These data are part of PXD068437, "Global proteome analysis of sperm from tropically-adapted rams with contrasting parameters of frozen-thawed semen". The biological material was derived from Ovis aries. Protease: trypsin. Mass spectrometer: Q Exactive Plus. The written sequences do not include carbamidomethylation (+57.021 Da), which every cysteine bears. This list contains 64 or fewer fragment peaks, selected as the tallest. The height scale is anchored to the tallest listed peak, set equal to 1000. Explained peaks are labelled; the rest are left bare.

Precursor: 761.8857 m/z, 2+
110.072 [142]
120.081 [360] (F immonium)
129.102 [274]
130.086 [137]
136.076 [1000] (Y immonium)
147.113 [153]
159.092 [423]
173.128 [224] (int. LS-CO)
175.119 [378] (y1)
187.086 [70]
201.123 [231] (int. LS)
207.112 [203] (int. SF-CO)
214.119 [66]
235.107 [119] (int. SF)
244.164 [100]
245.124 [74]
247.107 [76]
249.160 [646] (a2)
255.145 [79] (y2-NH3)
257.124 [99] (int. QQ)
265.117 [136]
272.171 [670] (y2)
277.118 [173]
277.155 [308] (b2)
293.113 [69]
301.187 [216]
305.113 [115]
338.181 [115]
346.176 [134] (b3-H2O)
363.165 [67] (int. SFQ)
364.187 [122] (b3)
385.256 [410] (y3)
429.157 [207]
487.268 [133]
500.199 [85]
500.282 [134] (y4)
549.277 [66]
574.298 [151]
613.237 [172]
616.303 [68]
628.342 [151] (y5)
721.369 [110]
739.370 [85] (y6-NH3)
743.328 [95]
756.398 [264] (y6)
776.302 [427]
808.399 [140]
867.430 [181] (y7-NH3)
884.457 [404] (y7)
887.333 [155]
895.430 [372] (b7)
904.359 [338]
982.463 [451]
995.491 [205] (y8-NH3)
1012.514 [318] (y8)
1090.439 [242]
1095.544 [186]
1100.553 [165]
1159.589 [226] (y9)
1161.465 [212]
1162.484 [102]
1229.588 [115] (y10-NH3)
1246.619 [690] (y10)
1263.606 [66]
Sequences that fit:
#1 YLSFQQQQDIPR | secure
Mods: none
Molecular formula: C68H103N19O21
Monoisotopic mass: 1521.7576 Da
Mass error: -0.5 ppm
Share of listed intensity explained: 58%
Measured neutral mass: 1521.757 Da
Order not shown by the fragments: Y1-L2